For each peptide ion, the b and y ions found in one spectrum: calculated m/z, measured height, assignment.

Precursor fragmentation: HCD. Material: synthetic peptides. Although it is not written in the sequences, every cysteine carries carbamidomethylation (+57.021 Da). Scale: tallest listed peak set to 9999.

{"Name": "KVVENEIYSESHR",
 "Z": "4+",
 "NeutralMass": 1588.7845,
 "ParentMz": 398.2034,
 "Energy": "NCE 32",
 "mz_values": [156.593, 175.119, 200.109, 228.171, 264.630, 308.146, 312.178, 327.239, 389.678, 399.210, 446.220, 456.282, 528.253, 570.325, 615.284, 699.367, 778.348],
 "intensity_values": [200, 2300, 400, 500, 300, 1800, 800, 1300, 3000, 3798, 300, 900, 3999, 800, 9999, 1500, 1800],
 "assignment": ["y2 2+", "y1", "y3 2+", "b2", "y4 2+", "y5 2+", "y2", "b3", "y6 2+", "y3", "y7 2+", "b4", "y4", "b5", "y5", "b6", "y6"]}

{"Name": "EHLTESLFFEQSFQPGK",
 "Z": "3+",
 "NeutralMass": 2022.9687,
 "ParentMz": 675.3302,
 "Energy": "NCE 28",
 "mz_values": [147.113, 204.134, 267.109, 301.187, 380.193, 396.206, 429.246, 479.237, 481.241, 534.261, 552.772, 576.314, 607.796, 610.283, 617.293, 663.346, 664.338, 681.322, 697.315, 724.838, 791.405, 810.399, 920.447, 939.439, 957.468, 1067.516, 1104.536, 1214.584, 1233.579],
 "intensity_values": [1000, 1200, 500, 9999, 700, 200, 800, 500, 400, 200, 200, 1300, 100, 800, 200, 3401, 1100, 600, 1400, 500, 2700, 3000, 2500, 700, 4599, 1700, 1300, 400, 600],
 "assignment": ["y1", "y2", "b2", "y3", "b3", "y7 2+", "y4", "b8 2+", "b4", "y9 2+", "b9 2+", "y5", "y10 2+", "b5", "b10 2+", "y6", "y11 2+", "b11 2+", "b6", "b12 2+", "y7", "b7", "y8", "b16 2+", "b8", "y9", "b9", "y10", "b10"]}

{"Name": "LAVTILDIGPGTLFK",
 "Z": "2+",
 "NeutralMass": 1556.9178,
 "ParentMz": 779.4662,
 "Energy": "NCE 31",
 "mz_values": [147.113, 185.128, 284.197, 294.181, 385.245, 407.265, 498.329, 508.313, 662.387, 719.409, 726.440, 832.493, 947.520, 1060.604, 1173.688, 1274.735, 1373.804],
 "intensity_values": [900, 4899, 1899, 1200, 2900, 1000, 1400, 700, 6000, 9999, 700, 7797, 8300, 9701, 2199, 3300, 500],
 "assignment": ["y1", "b2", "b3", "y2", "b4", "y3", "b5", "y4", "y6", "y7", "b7", "y8", "y9", "y10", "y11", "y12", "y13"]}

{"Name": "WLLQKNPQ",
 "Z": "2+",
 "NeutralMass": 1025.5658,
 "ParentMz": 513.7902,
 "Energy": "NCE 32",
 "mz_values": [147.076, 244.129, 300.171, 307.666, 358.172, 364.208, 413.255, 440.756, 486.267, 614.326, 727.410, 783.451, 840.494],
 "intensity_values": [1300, 9999, 5497, 200, 2600, 500, 600, 200, 3798, 2700, 5698, 1300, 1400],
 "assignment": ["y1", "y2", "b2", "y5 2+", "y3", "y6 2+", "b3", "b7 2+", "y4", "y5", "y6", "b6", "y7"]}

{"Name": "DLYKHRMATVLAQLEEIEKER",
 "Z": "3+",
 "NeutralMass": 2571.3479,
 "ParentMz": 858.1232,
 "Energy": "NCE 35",
 "mz_values": [175.119, 229.118, 304.162, 392.182, 432.257, 508.261, 523.280, 558.785, 561.299, 587.309, 608.319, 622.828, 664.861, 674.383, 679.370, 700.379, 764.409, 803.426, 813.437, 820.951, 885.472, 932.468, 949.993, 958.517, 1027.047, 1045.552, 1172.626, 1173.611, 1215.630, 1244.648, 1399.751],
 "intensity_values": [9330, 3332, 1333, 666, 3999, 1333, 1333, 4665, 3332, 1333, 8666, 1333, 8666, 5331, 666, 7333, 6000, 6000, 666, 1999, 666, 9999, 1333, 666, 1999, 7333, 1333, 3332, 1333, 3999, 666],
 "assignment": ["y1", "b2", "y2", "b3", "y3", "b8 2+", "y8 2+", "b9 2+", "y4", "y9 2+", "b10 2+", "y10 2+", "b11 2+", "y5", "y11 2+", "b12 2+", "b13 2+", "y6", "b6", "b14 2+", "b15 2+", "y7", "b16 2+", "y16 2+", "y17 2+", "y8", "y19 2+", "y9", "b10", "y10", "b12"]}

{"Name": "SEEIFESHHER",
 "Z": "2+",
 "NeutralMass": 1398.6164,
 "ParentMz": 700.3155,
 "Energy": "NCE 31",
 "mz_values": [175.119, 217.082, 304.162, 333.159, 346.124, 441.220, 459.209, 471.215, 527.757, 578.279, 592.278, 606.277, 656.799, 665.311, 794.354, 941.422, 959.411, 1054.506, 1096.469, 1183.549, 1225.512],
 "intensity_values": [1100, 5097, 1200, 100, 7299, 2199, 1300, 1899, 2300, 1800, 2199, 200, 200, 4199, 4699, 9999, 200, 3000, 200, 1600, 400],
 "assignment": ["y1", "b2", "y2", "y5 2+", "b3", "y3", "b4", "y7 2+", "y8 2+", "y4", "y9 2+", "b5", "y10 2+", "y5", "y6", "y7", "b8", "y8", "b9", "y9", "b10"]}

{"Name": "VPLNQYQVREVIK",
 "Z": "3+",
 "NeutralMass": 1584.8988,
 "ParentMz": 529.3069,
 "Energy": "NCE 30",
 "mz_values": [147.113, 197.128, 260.197, 517.803, 552.314, 581.833, 614.328, 638.854, 663.862, 695.396, 743.477, 743.922, 871.536, 1034.599, 1227.648],
 "intensity_values": [2370, 1316, 1053, 790, 263, 1316, 3422, 9999, 1316, 9742, 527, 9478, 527, 527, 527],
 "assignment": ["y1", "b2", "y2", "y8 2+", "b5", "y9 2+", "b10 2+", "y10 2+", "b11 2+", "y11 2+", "y6", "y12 2+", "y7", "y8", "b10"]}